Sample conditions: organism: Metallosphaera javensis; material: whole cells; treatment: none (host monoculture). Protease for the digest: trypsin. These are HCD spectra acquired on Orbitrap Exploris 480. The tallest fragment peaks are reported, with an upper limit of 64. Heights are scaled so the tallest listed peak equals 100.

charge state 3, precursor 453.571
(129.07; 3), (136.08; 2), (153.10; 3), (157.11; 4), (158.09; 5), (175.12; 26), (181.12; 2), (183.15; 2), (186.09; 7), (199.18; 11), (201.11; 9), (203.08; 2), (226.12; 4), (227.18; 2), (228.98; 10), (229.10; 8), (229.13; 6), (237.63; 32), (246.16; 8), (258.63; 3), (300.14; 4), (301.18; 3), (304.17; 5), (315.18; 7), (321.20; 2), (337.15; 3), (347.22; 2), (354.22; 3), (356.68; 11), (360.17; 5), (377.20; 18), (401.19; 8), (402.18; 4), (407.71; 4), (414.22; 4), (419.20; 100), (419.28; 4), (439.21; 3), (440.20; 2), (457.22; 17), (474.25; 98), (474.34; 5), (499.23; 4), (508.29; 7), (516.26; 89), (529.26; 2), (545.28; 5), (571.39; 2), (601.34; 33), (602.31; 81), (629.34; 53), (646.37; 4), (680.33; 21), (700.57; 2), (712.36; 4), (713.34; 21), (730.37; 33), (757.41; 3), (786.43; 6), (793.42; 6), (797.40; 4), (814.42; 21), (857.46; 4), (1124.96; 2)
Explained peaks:
129.07 int. GA
157.11 y1-H2O+
158.09 y1-NH3+
175.12 y1+
186.09 int. QG
201.11 int. PM-CO
203.08 int. MA
226.12 int. GAP
229.10 int. PM
229.13 y2-NH3+
237.63 y4++
246.16 y2+
258.63 b4++
300.14 int. APM
304.17 b2+
315.18 b5++
360.17 y3-NH3+
377.20 y3+
401.19 b3-H2O+
402.18 b3-NH3+
407.71 b7++
419.20 b3+
457.22 y4-NH3+
474.25 y4+
499.23 b4-NH3+
516.26 b4+
545.28 y5+
601.34 a5+
602.31 y6+
629.34 b5+
713.34 y7-NH3+
730.37 y7+
757.41 b6+
786.43 a7+
797.40 b7-NH3+
814.42 b7+
Call: RFDPLQGAPMAR
P(correct): 99%
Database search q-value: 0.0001; Observed mass: 1357.691 Da; Residues whose order the peaks leave open: R1-F2